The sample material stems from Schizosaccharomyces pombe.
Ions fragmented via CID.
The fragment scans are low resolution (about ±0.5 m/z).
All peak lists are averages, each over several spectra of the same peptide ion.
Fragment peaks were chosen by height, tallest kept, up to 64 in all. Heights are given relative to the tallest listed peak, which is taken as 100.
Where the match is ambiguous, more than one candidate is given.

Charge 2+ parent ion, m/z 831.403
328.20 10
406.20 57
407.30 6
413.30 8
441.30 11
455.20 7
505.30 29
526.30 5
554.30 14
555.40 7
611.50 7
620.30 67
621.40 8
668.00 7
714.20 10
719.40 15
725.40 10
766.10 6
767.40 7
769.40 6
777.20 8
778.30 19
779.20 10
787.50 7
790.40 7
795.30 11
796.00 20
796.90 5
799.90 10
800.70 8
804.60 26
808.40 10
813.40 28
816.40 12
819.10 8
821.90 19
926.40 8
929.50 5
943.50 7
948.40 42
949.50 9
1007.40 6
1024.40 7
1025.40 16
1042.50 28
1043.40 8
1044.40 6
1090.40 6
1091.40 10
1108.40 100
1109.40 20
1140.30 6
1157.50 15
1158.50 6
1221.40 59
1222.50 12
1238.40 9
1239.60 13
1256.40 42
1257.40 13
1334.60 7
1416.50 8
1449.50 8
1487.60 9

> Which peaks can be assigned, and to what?
m/z 406.20: y3
m/z 505.30: y4
m/z 620.30: y5
m/z 719.40: y6
m/z 948.40: y8
m/z 1108.40: y9
m/z 1221.40: y10
m/z 611.50: y10²⁺
m/z 1334.60: y11
m/z 668.00: y11²⁺
m/z 1449.50: y12
m/z 725.40: y12²⁺
m/z 328.20: b3
m/z 441.30: b4
m/z 554.30: b5
m/z 943.50: b8
m/z 1042.50: b9
m/z 1157.50: b10
m/z 1256.40: b11
m/z 1416.50: b12
m/z 1487.60: b13
m/z 816.40: y7-NH3
m/z 1090.40: y9-H2O
m/z 1091.40: y9-NH3
m/z 926.40: b8-NH3
m/z 1024.40: b9-H2O
m/z 1025.40: b9-NH3
m/z 1239.60: b11-NH3
m/z 413.30: a4
m/z 526.30: a5
m/z 407.30: y3 isotope
m/z 555.40: b5 isotope
m/z 621.40: y5 isotope
m/z 949.50: y8 isotope
m/z 1043.40: b9 isotope
m/z 1109.40: y9 isotope
m/z 1158.50: b10 isotope
m/z 1222.50: y10 isotope
m/z 1257.40: b11 isotope

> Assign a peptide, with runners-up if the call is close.
LVDILC[+57.0215]DNVDVC[+57.0215]AR - secure

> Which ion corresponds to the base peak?
The peak at m/z 1108.40 is the ion y9, which here means the last 9 residues (CDNVDVCAR), charge 1+.

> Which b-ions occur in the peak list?
b3, b4, b5, b8, b9, b10, b11, b12 and b13.